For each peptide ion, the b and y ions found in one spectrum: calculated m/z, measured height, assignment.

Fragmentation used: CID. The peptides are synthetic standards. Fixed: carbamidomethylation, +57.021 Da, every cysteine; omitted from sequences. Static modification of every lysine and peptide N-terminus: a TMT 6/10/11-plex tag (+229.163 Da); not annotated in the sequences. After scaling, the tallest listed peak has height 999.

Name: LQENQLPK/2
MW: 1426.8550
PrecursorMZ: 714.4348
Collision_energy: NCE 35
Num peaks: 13
343.254 130 b1
376.276 150 y1
471.313 130 b2
473.328 999 y2
543.311 40 y7 2+
586.413 130 y3
600.355 210 b3
828.514 190 y5
842.457 370 b5
955.541 669 b6
957.557 120 y6
1052.594 20 b7
1085.615 160 y7

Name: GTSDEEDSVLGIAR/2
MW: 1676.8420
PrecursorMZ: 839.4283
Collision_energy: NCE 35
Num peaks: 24
287.192 20 b1
388.239 30 b2
416.262 50 y4
475.271 40 b3
529.346 60 y5
590.298 529 b4
628.414 20 y6
645.812 10 y12 2+
696.336 10 y13 2+
715.446 999 y7
719.341 150 b5
848.383 80 b6
959.516 110 y9
963.410 839 b7
1050.443 60 b8
1088.558 480 y10
1149.511 120 b9
1203.585 50 y11
1262.595 90 b10
1290.617 70 y12
1319.616 90 b11
1391.665 50 y13
1432.700 70 b12
1503.738 110 b13

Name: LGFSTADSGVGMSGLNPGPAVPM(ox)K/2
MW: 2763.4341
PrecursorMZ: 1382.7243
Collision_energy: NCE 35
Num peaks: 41
400.276 11 b2
523.311 11 y2
547.344 43 b3
620.364 817 y3
634.376 75 b4
719.432 86 y4
735.424 54 b5
790.469 21 y5
800.923 11 y14 2+
806.461 129 b6
850.457 21 y15 2+
887.522 129 y6
921.488 999 b7
922.484 494 y17 2+
944.544 107 y7
979.997 86 y18 2+
1008.520 118 b8
1015.516 32 y19 2+
1041.596 784 y8
1065.541 150 b9
1109.556 21 y21 2+
1155.639 118 y9
1164.610 387 b10
1211.601 75 y23 2+
1221.631 129 b11
1268.723 43 y10
1325.745 107 y11
1352.672 322 b12
1412.777 75 y12
1439.704 97 b13
1496.725 86 b14
1543.817 43 y13
1600.839 118 y14
1609.809 247 b15
1699.907 11 y15
1723.852 870 b16
1756.929 21 y16
1820.905 11 b17
1843.961 161 y17
1877.927 107 b18
1958.988 21 y18

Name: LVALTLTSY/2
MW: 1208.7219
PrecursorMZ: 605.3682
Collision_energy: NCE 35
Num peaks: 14
182.081 53 y1
269.113 368 y2
343.254 53 b1
370.161 263 y3
442.323 999 b2
483.245 105 y4
513.360 53 b3
584.293 263 y5
626.444 263 b4
727.492 158 b5
768.414 53 y7
840.576 526 b6
941.623 631 b7
1028.655 105 b8